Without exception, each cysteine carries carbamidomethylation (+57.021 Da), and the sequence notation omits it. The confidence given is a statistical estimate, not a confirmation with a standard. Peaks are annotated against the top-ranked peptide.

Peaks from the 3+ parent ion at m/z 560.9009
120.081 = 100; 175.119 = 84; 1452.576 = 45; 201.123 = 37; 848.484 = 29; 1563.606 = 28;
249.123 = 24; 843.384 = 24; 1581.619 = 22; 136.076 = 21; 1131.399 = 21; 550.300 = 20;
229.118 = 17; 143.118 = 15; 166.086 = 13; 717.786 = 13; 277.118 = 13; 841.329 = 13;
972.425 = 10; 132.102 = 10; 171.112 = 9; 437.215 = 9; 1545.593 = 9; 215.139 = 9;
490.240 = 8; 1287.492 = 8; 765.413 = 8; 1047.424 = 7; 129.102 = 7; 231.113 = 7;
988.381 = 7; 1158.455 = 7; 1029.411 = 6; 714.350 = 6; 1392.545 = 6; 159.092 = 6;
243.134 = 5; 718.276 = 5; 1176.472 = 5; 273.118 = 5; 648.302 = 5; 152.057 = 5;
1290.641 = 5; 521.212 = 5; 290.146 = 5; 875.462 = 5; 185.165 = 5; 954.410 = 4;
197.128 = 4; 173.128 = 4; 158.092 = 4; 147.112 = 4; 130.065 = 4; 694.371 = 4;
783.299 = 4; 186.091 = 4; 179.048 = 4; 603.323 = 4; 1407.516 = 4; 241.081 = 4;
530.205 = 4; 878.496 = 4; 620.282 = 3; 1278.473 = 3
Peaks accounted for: y1 +R = 175.119; y2 +D = 290.146; y3 +F = 437.215; y4 +L = 550.300; y9 = 1176.472; y11 +FE = 1452.576; y12 +E = 1581.619; b2 +VE = 229.118; b9 = 1131.399; y1-17 = 158.092; y2-17 = 273.118; y5-17 = 648.302; y9-18 = 1158.455; y10-18 = 1287.492; y11-18^2 = 717.786; y11-17^2 = 718.276; y12-18 = 1563.606; a2 = 201.123; internal EF-28 = 249.123; internal EF = 277.118; F immonium = 120.081
Peptide matches:
1. VEFEELCADLFDR and a calcium ion in place of two protons (+37.947 Da), position not fixed by the fragments 90%
Protein match: Hypoxia up-regulated protein 1 (Hyou1, Q9JKR6)
Position in protein: 346-358
Protein's organism: Mus musculus
Measured neutral mass: 1679.681 Da

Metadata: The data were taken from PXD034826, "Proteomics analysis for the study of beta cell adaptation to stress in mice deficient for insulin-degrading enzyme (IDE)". Derived from Mus musculus. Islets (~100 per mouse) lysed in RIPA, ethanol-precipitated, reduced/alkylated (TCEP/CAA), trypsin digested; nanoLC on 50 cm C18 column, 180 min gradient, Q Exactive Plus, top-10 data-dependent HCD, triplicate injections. Recorded for this sample: strain: NOD; material: pancreatic islets. Digestion protease: trypsin. The peak lists were processed by MaxQuant, which moves fragments of known charge to their 1+ m/z.